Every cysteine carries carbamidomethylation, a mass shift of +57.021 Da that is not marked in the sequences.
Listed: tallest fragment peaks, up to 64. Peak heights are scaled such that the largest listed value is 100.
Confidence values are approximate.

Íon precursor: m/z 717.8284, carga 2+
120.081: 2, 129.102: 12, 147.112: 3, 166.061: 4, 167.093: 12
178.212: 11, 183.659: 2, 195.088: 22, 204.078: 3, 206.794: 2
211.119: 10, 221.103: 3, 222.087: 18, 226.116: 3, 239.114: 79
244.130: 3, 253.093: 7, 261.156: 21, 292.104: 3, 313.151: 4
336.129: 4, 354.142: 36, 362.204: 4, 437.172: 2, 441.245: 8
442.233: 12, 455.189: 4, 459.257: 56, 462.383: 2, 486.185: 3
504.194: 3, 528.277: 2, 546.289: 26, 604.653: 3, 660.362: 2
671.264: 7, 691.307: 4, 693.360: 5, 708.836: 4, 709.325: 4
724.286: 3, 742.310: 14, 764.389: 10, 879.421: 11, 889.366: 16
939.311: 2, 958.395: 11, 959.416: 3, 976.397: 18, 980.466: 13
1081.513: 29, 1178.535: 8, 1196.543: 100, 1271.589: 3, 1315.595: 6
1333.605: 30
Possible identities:
1. THDTTDAFSPTNK [high, 99%]
PTMs: none
Molecular formula: C60H91N17O24
Error: -0.0 ppm
Bond coverage: 12 of 12
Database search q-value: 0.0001
Protein: Acyl-coenzyme A oxidase (LOC113496636, A0A7E5VTP0)
Residues: 88-100
Precursor neutral mass: 1433.642 Da
Residues whose order the peaks leave open: none
Ion assignments: 147.11 y1 +K, 261.16 y2 +N, 362.20 y3 +T, 459.26 y4 +P, 546.29 y5 +S, 693.36 y6 +F, 764.39 y7 +A, 879.42 y8 +D, 980.47 y9 +T, 1081.51 y10 +T, 1196.54 y11 +D, 1333.61 y12 +H, 239.11 b2 +TH, 354.14 b3 +D, 455.19 b4 +T, 671.26 b6 +TD, 742.31 b7 +A, 889.37 b8 +F, 976.40 b9 +S, 129.10 y1-H2O, 244.13 y2-NH3, 441.25 y4-H2O, 442.23 y4-NH3, 528.28 y5-H2O, 1178.54 y11-H2O, 1315.60 y12-H2O, 221.10 b2-H2O, 437.17 b4-H2O, 724.29 b7-H2O, 958.40 b9-H2O, 211.12 a2, 709.33 precursor-NH3(2+), 253.09 int. HD, 313.15 int. PTN, 120.08 imm F

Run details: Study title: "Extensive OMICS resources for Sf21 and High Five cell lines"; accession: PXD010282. Species listed for the study: Spodoptera frugiperda and Trichoplusia ni. Digested with trypsin. Where isotope peaks gave a fragment's charge, it was converted to its singly charged m/z.